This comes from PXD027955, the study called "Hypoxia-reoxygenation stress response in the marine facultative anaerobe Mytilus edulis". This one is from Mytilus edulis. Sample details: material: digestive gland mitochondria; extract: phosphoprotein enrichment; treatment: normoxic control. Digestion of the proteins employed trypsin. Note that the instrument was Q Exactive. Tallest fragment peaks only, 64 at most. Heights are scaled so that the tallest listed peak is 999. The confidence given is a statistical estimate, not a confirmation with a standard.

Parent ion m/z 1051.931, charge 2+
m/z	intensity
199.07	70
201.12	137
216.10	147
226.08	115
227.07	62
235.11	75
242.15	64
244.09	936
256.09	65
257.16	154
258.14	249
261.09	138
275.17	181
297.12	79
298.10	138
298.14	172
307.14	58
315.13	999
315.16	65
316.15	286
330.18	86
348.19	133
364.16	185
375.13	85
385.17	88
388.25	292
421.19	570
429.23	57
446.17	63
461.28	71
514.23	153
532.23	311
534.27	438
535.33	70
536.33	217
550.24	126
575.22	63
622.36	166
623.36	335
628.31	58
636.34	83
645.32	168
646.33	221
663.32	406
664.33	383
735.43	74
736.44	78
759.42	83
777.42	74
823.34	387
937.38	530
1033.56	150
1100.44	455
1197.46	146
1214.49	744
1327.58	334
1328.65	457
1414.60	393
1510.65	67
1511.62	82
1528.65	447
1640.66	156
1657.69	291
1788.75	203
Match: NEAMENSLNYNC[Carbamidomethyl]ELGGC[Carbamidomethyl]K
Reliability: 0.99
Modifications: carbamidomethylation on C12 and carbamidomethylation on C17 | Elemental formula: C83H131N25O33S3 | Theoretical neutral mass: 2101.8503 Da | Share of listed intensity explained: 63% | Bonds covered: 15 of 17 | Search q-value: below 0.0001 | From protein: Uncharacterized protein (MEDL_39, A0A8S3PP26) | Organism: Mytilus edulis | Measured neutral mass: 2101.847 Da | Order not shown by the fragments: N1-E2, C17-K18
What each peak is:
y2 +C[Carbamidomethyl]K	307.14
y3 +G	364.16
y4 +G	421.19
y5 +L	534.27
y6 +E	663.32
y7 +C[Carbamidomethyl]	823.34
y8 +N	937.38
y9 +Y	1100.44
y10 +N	1214.49
y11 +L	1327.58
y12 +S	1414.60
y13 +N	1528.65
y14 +E	1657.69
y15 +M	1788.75
b2 +NE	244.09
b3 +A	315.13
b4 +M	446.17
b5 +E	575.22
y10-17	1197.46
y13-18	1510.65
y13-17	1511.62
y14-17	1640.66
b2-18	226.08
b2-17	227.07
b3-18	297.12
b3-17	298.10
a2	216.10
internal SL	201.12
internal ME	261.09
internal NSL	315.16
internal MEN	375.13